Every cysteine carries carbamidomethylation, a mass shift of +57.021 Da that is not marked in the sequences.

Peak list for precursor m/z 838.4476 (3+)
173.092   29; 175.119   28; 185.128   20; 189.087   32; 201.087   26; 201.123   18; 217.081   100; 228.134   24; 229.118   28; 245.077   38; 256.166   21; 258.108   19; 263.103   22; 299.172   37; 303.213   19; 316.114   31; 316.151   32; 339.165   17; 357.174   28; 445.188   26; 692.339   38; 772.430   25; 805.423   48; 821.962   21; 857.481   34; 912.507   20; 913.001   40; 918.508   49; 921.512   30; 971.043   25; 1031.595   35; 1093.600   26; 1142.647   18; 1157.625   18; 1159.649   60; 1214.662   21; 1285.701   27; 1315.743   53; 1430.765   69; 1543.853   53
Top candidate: SEVEQVQAVIDGVQLLIEMEKR [almost certain, 99%]
PTMs: none
Calculated mass: 2512.3207 Da
Error: +0.1 ppm
Intensity explained: 77%
Bonds covered: 17 of 21
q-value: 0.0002
Order not fixed by the main ion series: S1-E2, G12-V13, E18-E20
Fragment ions:
173.092   29 (?); 175.119   28 (y1); 185.128   20 (?); 189.087   32 (a2); 201.087   26 (?); 201.123   18 (internal EV-CO); 217.081   100 (b2); 228.134   24 (internal QV); 229.118   28 (internal EV); 245.077   38 (?); 256.166   21 (?); 258.108   19 (internal EQ); 263.103   22 (?); 299.172   37 (internal VQA); 303.213   19 (y2); 316.114   31 (?); 316.151   32 (b3); 339.165   17 (internal VEQ-H2O); 357.174   28 (internal VEQ); 445.188   26 (b4); 692.339   38 (y5); 772.430   25 (y13++); 805.423   48 (y6); 821.962   21 (y14++); 857.481   34 (y15++); 912.507   20 (y16-H2O++); 913.001   40 (y16-NH3++); 918.508   49 (y7); 921.512   30 (y16++); 971.043   25 (y17++); 1031.595   35 (y8); 1093.600   26 (?); 1142.647   18 (?); 1157.625   18 (?); 1159.649   60 (y9); 1214.662   21 (?); 1285.701   27 (?); 1315.743   53 (y11); 1430.765   69 (y12); 1543.853   53 (y13)

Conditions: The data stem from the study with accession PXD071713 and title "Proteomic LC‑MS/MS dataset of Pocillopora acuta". Sample species: Pocillopora acuta. Sample details: material: whole larvae (pool of 10); time: stage 4 settler. The enzyme used for digestion was trypsin. Note that the data were acquired on Q Exactive HF with HCD fragmentation.